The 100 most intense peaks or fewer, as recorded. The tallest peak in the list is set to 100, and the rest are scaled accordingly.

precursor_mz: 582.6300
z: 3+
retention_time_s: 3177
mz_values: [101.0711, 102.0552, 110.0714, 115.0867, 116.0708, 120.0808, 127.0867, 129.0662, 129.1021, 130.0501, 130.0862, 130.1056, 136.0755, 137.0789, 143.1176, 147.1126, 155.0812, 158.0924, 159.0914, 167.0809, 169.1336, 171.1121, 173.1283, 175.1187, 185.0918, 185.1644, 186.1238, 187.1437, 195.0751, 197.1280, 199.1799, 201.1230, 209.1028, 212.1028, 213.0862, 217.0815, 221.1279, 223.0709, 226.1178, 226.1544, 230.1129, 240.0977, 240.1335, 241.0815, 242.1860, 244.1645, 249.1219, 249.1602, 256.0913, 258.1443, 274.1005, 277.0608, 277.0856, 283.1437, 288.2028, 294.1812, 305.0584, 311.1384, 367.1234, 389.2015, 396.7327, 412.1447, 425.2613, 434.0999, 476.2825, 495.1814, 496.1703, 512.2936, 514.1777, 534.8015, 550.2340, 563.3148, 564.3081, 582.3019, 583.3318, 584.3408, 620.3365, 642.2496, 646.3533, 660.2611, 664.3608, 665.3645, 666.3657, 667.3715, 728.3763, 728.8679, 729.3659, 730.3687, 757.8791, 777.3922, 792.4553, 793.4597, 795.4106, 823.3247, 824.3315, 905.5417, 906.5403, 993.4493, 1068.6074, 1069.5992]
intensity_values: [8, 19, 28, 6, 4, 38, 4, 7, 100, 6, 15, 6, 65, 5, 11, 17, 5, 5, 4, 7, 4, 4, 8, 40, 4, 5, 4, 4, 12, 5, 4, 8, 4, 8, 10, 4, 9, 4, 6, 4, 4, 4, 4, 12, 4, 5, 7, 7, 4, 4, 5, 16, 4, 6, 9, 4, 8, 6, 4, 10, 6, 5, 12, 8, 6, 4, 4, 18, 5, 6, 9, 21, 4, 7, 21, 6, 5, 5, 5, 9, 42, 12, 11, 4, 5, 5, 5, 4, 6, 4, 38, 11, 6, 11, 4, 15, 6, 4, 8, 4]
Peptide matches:
  QEGDTFYIKTSTTVR [confident, 99%]
Mods: none | Chemical formula: C76H120N20O27 | Monoisotopic mass: 1744.8632 Da | Share of listed intensity explained: 42% | Bonds covered: 7 of 14 | Source protein: Cellular retinoic acid-binding protein 2 (CRABP2, P29373) | Residues: 46-60 | Taxon: Homo sapiens | Precursor neutral mass: 1744.868 Da
Assigned peaks: 101.0711 (a1) | 102.0552 (Imm-E) | 120.0808 (Imm-F) | 136.0755 (Imm-Y) | 137.0789 (Imm-Y isotope) | 158.0924 (y1-NH3) | 175.1187 (y1) | 230.1129 (a2) | 240.0977 (b2-H2O) | 241.0815 (b2-NH3) | 389.2015 (internal STTV) | 396.7327 (y7^2+) | 412.1447 (b4-H2O) | 476.2825 (y4) | 514.1777 (b5-NH3) | 534.8015 (y9^2+) | 563.3148 (y5) | 646.3533 (y6-H2O) | 660.2611 (b6-H2O) | 664.3608 (y6) | 665.3645 (y6 isotope) | 792.4553 (y7) | 793.4597 (y7 isotope) | 823.3247 (b7-H2O) | 824.3315 (b7-H2O isotope) | 905.5417 (y8) | 906.5403 (y8 isotope) | 1068.6074 (y9)

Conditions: The biological material was derived from Homo sapiens. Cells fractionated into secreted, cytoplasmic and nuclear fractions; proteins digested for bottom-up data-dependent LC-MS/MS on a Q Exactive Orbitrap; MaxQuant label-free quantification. Sample conditions: material: primary fibroblasts; treatment: untreated control; extract: cytoplasmic fraction; method: LC-MS/MS data-dependent, Q Exactive, label-free. Proteins were proteolysed with trypsin. Frag. method: HCD.